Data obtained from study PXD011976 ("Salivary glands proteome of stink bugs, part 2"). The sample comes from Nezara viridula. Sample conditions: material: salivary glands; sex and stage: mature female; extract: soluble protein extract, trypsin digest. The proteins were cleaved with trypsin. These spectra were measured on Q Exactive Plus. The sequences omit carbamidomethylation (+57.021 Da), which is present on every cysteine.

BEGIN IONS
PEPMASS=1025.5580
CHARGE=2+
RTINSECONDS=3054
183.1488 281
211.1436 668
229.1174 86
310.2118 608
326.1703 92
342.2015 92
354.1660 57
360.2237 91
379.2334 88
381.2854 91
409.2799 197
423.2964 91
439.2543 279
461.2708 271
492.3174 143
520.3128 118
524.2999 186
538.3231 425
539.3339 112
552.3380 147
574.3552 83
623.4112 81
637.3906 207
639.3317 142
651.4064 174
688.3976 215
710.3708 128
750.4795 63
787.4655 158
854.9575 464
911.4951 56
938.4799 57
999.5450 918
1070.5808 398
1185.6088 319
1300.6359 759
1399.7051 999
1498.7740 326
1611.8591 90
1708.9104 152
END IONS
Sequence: LDIPLVVDDAPDVNITNVK - 99%
Error: +1.0 ppm | From protein: transketolase (NEZAVI_LOCUS4462, A0A9P0EC84) | Location: 284-302 | Organism: Nezara viridula | Observed mass: 2049.101 Da
Peak annotations:
183.15  int. IP-28
211.14  int. IP
229.12  b2
310.21  int. PLV
326.17  int. DIP
342.20  b3
360.22  y3
409.28  int. PLVV
423.30  int. IPLV
439.25  b4
461.27  y4
552.34  b5
574.36  y5
623.41  a6
639.33  int. PLVVDD
651.41  b6
688.40  y6
750.48  b7
787.47  y7
854.96  y16(2+)
911.50  y17(2+)
999.55  y9
1070.58  y10
1185.61  y11
1300.64  y12
1399.71  y13
1498.77  y14
1611.86  y15
1708.91  y16